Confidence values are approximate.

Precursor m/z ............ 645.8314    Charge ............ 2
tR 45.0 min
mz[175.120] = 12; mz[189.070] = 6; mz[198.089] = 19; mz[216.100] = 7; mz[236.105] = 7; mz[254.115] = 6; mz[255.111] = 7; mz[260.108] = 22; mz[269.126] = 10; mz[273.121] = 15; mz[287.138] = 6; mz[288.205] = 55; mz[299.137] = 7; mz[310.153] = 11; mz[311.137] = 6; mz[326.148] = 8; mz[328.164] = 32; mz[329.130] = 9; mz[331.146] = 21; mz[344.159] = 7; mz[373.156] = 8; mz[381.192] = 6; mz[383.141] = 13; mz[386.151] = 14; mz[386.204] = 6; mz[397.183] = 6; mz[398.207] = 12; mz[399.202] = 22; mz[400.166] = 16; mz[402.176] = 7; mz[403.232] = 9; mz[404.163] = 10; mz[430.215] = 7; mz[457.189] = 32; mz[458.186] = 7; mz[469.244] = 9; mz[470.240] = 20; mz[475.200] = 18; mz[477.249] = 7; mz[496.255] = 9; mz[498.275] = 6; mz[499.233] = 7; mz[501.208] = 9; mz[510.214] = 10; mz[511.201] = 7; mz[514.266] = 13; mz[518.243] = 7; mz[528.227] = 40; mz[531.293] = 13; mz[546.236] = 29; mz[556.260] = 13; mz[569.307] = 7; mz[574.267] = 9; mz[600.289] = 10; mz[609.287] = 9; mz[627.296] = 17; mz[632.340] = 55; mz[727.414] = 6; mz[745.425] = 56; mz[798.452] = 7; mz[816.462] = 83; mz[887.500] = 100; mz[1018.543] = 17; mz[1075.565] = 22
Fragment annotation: 175.120 -> y1, 189.070 -> internal GM, 198.089 -> b3-18, 216.100 -> b3, 255.111 -> b4-18, 260.108 -> internal AGM, 273.121 -> b4, 288.205 -> y2, 331.146 -> internal AGMA, 386.151 -> b5-18, 386.204 -> y3-17, 403.232 -> y3, 404.163 -> b5, 457.189 -> b6-18, 475.200 -> b6, 514.266 -> y4-17, 518.243 -> a7, 528.227 -> b7-18, 531.293 -> y4, 546.236 -> b7, 632.340 -> y5, 727.414 -> y6-18, 745.425 -> y6, 798.452 -> y7-18, 816.462 -> y7, 887.500 -> y8, 1018.543 -> y9, 1075.565 -> y10
Candidates:
* GSAGMAALTQDIR [almost certain]
Chemical formula: C52H91N17O19S
From protein: Transferrin receptor protein 2 (TFR2, Q9UP52)
Residues: 168-180
Organism: Homo sapiens
Residues whose order the peaks leave open: G1-A3

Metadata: The biological source of the sample is Homo sapiens. Precursor fragmentation: HCD.